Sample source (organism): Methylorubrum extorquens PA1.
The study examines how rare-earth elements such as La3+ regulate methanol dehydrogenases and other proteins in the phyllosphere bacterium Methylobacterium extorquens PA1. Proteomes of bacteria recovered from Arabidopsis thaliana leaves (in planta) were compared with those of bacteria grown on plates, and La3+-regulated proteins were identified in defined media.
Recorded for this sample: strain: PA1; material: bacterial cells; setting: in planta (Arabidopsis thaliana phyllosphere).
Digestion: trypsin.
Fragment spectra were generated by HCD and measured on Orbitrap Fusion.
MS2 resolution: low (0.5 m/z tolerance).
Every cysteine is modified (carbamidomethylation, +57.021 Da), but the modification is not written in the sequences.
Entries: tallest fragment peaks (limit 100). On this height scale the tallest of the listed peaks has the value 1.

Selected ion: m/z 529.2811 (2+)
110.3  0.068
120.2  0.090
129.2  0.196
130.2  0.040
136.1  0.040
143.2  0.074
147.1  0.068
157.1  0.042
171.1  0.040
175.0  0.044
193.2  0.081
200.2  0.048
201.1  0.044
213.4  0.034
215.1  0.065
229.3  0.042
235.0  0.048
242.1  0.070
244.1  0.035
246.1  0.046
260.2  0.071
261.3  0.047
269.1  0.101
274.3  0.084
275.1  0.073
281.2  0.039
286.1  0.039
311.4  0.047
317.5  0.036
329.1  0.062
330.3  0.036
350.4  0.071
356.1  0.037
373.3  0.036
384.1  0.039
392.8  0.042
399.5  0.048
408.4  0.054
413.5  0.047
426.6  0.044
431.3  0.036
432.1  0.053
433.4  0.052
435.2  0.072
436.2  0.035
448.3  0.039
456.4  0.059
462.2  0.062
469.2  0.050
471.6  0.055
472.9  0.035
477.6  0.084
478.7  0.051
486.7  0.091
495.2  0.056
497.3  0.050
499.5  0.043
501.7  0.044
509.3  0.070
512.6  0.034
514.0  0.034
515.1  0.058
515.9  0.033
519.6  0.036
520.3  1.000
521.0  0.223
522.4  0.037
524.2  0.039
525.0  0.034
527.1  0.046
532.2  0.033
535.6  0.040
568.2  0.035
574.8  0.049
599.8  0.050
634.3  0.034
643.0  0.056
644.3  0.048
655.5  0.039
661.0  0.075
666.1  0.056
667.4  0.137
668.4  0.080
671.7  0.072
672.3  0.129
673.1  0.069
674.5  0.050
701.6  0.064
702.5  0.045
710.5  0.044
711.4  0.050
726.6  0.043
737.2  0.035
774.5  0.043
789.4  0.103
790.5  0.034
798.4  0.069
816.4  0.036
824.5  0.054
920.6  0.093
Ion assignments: y1 +K at 147.1, y2 +L at 260.2, y6 at 674.5, y7 +D at 789.4, y8 +M at 920.6, b2 +HM at 269.1, b3 +D at 384.1, b4 +L at 497.3, b6 +VA at 667.4, b7 +M at 798.4, y1-H2O at 129.2, a3 at 356.1, precursor-H2O++ at 520.3, y7 isotope at 790.5
Sequence: HMDLVAMLK, probability 99%
Mods: none; Molecular formula: C46H80N12O12S2; Theoretical neutral mass: 1056.5460 Da; Intensity explained: 31%; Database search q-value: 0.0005; Neutral mass: 1056.548 Da